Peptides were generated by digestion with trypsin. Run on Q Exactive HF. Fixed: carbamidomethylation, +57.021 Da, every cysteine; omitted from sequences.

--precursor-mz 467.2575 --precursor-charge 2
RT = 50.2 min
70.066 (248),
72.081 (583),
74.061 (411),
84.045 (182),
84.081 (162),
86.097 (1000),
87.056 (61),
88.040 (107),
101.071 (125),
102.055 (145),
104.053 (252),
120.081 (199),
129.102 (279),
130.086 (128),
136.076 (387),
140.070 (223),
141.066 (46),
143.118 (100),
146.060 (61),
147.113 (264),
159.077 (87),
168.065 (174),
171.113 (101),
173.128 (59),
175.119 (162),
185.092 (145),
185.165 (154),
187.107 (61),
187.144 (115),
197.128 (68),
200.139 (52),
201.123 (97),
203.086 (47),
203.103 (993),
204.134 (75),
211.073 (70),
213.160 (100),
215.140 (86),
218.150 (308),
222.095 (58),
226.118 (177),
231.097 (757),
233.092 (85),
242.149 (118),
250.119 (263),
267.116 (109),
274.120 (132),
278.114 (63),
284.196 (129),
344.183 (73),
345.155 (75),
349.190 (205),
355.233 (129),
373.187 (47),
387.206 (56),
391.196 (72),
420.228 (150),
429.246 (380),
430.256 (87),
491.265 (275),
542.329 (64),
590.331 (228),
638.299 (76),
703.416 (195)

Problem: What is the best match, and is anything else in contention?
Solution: TELVAAMAK (99%)

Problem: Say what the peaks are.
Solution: 147.113 -> y1 +K | 218.150 -> y2 +A | 349.190 -> y3 +M | 420.228 -> y4 +A | 491.265 -> y5 +A | 590.331 -> y6 +V | 703.416 -> y7 +L | 231.097 -> b2 +TE | 344.183 -> b3 +L | 129.102 -> y1-H2O | 130.086 -> y1-NH3 | 200.139 -> y2-H2O | 201.123 -> y2-NH3 | 74.061 -> a1 | 203.103 -> a2 | 143.118 -> int VA-CO | 171.113 -> int VA | 185.165 -> int LV-CO | 203.086 -> int AM | 213.160 -> int LV | 242.149 -> int VAA | 274.120 -> int AAM | 284.196 -> int LVA | 345.155 -> int AAMA | 355.233 -> int LVAA | 373.187 -> int VAAM | 72.081 -> imm. V | 84.045 -> imm. E-H2O | 84.081 -> imm. K-NH3 | 86.097 -> imm. L/I | 102.055 -> imm. E | 104.053 -> imm. M

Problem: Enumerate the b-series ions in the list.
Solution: b2 and b3.